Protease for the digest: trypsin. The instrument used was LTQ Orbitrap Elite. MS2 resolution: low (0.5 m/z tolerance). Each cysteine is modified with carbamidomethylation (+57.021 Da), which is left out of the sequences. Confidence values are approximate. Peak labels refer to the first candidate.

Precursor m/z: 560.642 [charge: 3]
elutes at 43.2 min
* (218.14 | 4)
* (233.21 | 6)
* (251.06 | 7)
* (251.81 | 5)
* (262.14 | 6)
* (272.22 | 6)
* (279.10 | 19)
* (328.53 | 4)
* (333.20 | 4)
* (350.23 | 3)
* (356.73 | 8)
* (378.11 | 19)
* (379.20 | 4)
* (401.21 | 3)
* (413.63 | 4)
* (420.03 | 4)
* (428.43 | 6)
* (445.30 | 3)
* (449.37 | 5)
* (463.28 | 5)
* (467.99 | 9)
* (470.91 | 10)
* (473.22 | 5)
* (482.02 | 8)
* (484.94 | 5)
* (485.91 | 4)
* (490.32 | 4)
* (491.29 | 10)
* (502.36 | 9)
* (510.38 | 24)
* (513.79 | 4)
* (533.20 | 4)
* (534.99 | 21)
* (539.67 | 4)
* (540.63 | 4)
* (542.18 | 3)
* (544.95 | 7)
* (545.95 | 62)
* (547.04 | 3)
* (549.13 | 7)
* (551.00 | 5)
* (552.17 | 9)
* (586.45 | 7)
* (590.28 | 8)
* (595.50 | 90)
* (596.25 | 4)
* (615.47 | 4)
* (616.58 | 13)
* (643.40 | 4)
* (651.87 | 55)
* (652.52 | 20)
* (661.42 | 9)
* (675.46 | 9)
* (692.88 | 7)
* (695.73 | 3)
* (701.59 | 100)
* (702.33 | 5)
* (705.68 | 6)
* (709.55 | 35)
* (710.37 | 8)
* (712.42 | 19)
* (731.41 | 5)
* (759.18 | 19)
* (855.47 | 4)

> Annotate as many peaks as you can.
272.22 (y2) | 401.21 (y3) | 502.36 (y4) | 615.47 (y5) | 712.42 (y6) | 482.02 (y8++) | 510.38 (y9++) | 545.95 (y10++) | 595.50 (y11++) | 651.87 (y12++) | 701.59 (y13++) | 467.99 (y13+++) | 759.18 (y14++) | 279.10 (b2) | 378.11 (b3) | 491.29 (b4) | 590.28 (b5) | 661.42 (b6) | 855.47 (b8) | 350.23 (a3) | 379.20 (b3 13C)

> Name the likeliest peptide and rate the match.
YDVLVAGHLPLTEPR
Confidence: firm, 99%